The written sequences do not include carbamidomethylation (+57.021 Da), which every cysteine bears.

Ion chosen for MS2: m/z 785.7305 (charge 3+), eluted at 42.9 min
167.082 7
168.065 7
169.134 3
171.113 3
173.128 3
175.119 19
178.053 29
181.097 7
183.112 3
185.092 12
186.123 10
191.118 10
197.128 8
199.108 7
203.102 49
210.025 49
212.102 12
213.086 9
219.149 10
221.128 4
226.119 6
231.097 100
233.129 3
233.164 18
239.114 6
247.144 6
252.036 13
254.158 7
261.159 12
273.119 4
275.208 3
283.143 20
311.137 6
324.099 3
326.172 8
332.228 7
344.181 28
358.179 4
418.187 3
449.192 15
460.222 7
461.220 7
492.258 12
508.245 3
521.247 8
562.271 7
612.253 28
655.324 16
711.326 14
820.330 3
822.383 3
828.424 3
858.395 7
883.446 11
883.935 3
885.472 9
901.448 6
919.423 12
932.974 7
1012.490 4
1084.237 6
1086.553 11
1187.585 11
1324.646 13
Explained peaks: 203.10: a2 | 213.09: b2-H2O | 231.10: b2 | 275.21: y2 | 326.17: b3-H2O | 332.23: y3 | 344.18: b3 | 492.26: y4 | 655.32: y5 | 883.45: y16++ | 901.45: y7 | 932.97: y17++ | 1012.49: b18++ | 1086.55: y9 | 1187.59: y10 | 1324.65: y11
Candidates:
1) TELFVAAEGIHTGQFVYCGKK - 0.99
Formula: C107H163N27O31S | Calculated monoisotopic mass: 2354.1729 Da | Precursor mass error: -1.4 ppm | Residues whose order the peaks leave open: T1-E2, A6-I10, G13-Q14, F15-V16

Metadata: The sample material stems from Xenopus laevis. Sample details: material: oocyte lysate, cross-linked, size-exclusion void-volume fractions; time: stage II oocyte. Peptides were produced with trypsin as the protease. The mass spectrometer used for acquisition was Q Exactive.